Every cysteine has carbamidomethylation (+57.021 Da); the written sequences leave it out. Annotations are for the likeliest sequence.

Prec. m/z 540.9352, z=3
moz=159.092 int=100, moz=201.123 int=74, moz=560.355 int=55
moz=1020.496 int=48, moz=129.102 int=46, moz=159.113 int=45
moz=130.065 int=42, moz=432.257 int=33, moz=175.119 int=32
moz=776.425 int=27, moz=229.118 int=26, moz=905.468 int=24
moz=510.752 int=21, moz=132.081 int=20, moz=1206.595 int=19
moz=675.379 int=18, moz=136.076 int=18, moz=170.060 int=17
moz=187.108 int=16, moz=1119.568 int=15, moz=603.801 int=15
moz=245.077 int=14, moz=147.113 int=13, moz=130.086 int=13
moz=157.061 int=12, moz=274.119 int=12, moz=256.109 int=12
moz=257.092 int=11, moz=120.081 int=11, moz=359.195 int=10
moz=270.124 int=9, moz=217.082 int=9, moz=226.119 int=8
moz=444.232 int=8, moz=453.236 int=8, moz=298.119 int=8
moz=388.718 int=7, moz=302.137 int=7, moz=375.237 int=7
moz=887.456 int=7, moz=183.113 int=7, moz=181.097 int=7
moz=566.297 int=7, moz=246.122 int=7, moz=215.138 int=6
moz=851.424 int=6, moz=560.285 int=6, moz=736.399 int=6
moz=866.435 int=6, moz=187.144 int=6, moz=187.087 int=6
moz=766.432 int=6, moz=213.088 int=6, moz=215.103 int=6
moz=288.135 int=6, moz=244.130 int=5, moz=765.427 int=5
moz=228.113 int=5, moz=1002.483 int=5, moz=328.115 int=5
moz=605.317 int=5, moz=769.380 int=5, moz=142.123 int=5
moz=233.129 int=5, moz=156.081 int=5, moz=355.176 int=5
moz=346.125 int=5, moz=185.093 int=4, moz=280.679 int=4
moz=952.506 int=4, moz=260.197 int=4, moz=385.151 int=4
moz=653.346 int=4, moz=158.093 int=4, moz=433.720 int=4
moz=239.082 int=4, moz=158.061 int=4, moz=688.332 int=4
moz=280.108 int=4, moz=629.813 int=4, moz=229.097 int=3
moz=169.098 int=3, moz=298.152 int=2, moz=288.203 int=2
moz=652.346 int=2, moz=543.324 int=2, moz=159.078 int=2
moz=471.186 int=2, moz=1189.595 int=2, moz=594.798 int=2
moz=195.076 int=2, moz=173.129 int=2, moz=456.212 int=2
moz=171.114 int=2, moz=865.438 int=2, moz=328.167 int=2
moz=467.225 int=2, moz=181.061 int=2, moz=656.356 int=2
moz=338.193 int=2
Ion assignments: 158.093 [y1-NH3]; 159.092 [imm(W)]; 159.113 [int SV-CO]; 169.098 [int SV-H2O]; 175.119 [y1]; 187.108 [int SV]; 201.123 [a2]; 215.103 [int VD]; 217.082 [int TD]; 229.118 [b2]; 244.130 [int DK]; 245.077 [int DE]; 246.122 [int WS-CO]; 256.109 [int WS-H2O]; 274.119 [int WS]; 280.679 [y5 2+]; 288.203 [y2]; 302.137 [int SVD]; 328.115 [int DET-H2O]; 338.193 [y6 2+]; 346.125 [int DET]; 375.237 [y3]; 388.718 [y7 2+]; 432.257 [y4]; 444.232 [y8-H2O 2+]; 453.236 [y8 2+]; 510.752 [y9 2+]; 543.324 [y5-NH3]; 560.285 [y10 2+]; 560.355 [y5]; 594.798 [y11-H2O 2+]; 603.801 [y11 2+]; 675.379 [y6]; 688.332 [y12-NH3 2+]; 776.425 [y7]; 887.456 [y8-H2O]; 905.468 [y8]; 1002.483 [y9-H2O]; 1020.496 [y9]; 1119.568 [y10]; 1206.595 [y11]
Candidate: VEWSVDETDKGSIR
Reliability: 0.99
Theoretical neutral mass: 1619.7791 Da
Mass error: +2.9 ppm
Matched intensity: 63%
Species: Treponema denticola
Observed mass: 1619.784 Da

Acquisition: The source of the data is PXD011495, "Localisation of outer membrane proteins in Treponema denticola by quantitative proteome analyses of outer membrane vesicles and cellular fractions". Organism of origin: Treponema denticola ATCC 35405. The digestion used trypsin. Mass spectrometer: Q Exactive. Fragmentation method: HCD.